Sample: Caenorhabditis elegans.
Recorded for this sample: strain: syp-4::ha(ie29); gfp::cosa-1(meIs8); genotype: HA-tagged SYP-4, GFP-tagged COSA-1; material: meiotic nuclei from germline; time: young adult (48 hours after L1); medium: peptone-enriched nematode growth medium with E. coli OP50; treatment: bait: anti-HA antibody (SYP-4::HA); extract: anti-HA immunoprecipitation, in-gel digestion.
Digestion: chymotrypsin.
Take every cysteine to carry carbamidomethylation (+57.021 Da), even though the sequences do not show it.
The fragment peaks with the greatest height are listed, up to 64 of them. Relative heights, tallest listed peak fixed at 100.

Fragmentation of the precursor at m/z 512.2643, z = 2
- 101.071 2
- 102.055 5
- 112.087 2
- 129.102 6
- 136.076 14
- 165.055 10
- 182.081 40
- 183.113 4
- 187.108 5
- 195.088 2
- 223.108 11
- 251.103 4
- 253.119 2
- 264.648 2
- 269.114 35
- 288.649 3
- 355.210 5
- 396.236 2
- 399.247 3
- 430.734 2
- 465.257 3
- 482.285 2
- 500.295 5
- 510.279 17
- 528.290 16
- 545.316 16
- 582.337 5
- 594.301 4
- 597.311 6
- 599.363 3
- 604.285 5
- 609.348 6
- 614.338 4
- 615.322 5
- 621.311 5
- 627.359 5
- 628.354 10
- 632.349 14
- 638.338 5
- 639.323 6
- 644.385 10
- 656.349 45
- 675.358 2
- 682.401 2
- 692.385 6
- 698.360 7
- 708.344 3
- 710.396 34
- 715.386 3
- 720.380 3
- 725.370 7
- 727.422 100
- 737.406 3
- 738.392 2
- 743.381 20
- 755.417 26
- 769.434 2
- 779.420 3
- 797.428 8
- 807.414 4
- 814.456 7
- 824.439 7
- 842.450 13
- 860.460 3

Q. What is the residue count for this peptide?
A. 8 residues in total.

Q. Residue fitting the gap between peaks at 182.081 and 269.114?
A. A difference of 87.033 is observed; it matches serine (S), residue mass 87.032.

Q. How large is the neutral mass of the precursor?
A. 1022.514 Da, obtained as 2 × (m/z − 1.00728).

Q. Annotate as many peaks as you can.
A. 182.081 -> y1 +Y; 269.114 -> y2 +S; 399.247 -> b3 +RKN; 528.290 -> b4 +E; 264.648 -> b4^2; 656.349 -> b5 +Q; 755.417 -> b6 +V; 842.450 -> b7 +S; 251.103 -> y2-H2O; 510.279 -> b4-H2O; 638.338 -> b5-H2O; 639.323 -> b5-NH3; 737.406 -> b6-H2O; 738.392 -> b6-NH3; 824.439 -> b7-H2O; 500.295 -> a4; 628.354 -> a5; 727.422 -> a6; 814.456 -> a7; 101.071 -> Imm-Q; 102.055 -> Imm-E; 112.087 -> Imm-R-NH3; 136.076 -> Imm-Y

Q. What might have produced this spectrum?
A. RKNEQVSY (0.99)

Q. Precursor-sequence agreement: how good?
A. The error is -0.4 ppm, given a calculated m/z of 512.2645.

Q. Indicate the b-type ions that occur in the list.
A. b3, b4, b5, b6 and b7.

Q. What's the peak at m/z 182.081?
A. m/z 182.081 is assigned as y1, that is, the last residue (Y), charge 1+.

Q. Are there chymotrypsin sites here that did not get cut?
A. Count: 0.